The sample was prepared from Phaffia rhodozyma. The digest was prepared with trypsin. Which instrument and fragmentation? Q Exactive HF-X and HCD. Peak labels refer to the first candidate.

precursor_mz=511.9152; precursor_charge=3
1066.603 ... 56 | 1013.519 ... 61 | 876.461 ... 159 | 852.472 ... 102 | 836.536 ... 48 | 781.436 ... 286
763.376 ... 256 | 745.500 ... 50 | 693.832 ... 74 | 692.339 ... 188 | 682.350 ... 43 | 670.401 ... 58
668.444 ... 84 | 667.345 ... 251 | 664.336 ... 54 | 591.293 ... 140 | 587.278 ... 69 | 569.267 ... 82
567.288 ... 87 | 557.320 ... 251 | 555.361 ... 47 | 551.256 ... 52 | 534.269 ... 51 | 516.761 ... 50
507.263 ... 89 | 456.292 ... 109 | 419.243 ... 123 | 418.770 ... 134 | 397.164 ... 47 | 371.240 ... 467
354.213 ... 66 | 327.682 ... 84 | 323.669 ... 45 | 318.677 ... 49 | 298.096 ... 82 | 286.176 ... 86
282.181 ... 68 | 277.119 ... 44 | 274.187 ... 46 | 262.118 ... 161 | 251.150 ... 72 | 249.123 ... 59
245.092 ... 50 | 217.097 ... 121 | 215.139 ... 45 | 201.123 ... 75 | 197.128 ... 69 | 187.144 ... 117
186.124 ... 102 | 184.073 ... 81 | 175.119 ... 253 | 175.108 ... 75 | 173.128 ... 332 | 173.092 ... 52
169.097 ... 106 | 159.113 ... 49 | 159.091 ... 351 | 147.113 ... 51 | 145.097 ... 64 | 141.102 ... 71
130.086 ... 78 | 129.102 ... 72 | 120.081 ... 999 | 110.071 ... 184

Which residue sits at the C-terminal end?
R = arginine.

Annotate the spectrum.
110.071 is imm. H, 120.081 is imm. F, 175.119 is y1, 245.092 is b2-NH3, 262.118 is b2, 286.176 is LAT internal, 397.164 is VC[Carbamidomethyl]H internal, 419.243 is y3, 507.263 is y9^2+, 534.269 is y4, 587.278 is y10^2+, 591.293 is y5, 692.339 is y6, 693.832 is y12^2+, 763.376 is y7, 876.461 is y8, 1013.519 is y9

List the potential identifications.
FNVC[Carbamidomethyl]HLATGDMLR
Estimated confidence: 99%